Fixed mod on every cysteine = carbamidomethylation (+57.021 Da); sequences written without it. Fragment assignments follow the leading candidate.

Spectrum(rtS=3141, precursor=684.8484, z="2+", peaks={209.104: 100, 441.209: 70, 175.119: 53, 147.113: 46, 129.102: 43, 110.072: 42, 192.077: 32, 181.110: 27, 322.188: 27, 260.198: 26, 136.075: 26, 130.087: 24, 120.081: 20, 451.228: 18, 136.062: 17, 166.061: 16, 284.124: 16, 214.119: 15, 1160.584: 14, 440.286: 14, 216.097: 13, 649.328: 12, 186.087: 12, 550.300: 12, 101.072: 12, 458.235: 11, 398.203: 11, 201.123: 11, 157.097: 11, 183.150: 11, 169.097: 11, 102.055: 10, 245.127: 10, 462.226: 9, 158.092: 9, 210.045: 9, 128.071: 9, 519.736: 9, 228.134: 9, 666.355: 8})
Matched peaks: y1+ +K = 147.11 | y2+ +L = 260.20 | y9+ = 1160.58 | y10++ +H = 649.33 | b2+ +AH = 209.10 | b3+ +L = 322.19 | b4+ +E = 451.23 | b5+ +V = 550.30 | y1-H2O+ = 129.10 | y1-NH3+ = 130.09 | a2+ = 181.11 | imm. Q = 101.07 | imm. E = 102.06 | imm. H = 110.07 | imm. Y = 136.08
Interpretation: AHLEVH[Oxidation]YQDLK
Match confidence: favoured, 75%
Lower-ranked matches: something unlisted [outside chance, 25%]

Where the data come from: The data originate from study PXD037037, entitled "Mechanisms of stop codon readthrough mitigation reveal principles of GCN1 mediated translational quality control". The study covers Caenorhabditis elegans and Homo sapiens. Digest: trypsin. For these measurements the instrument was Q Exactive HF and fragmentation was done by HCD.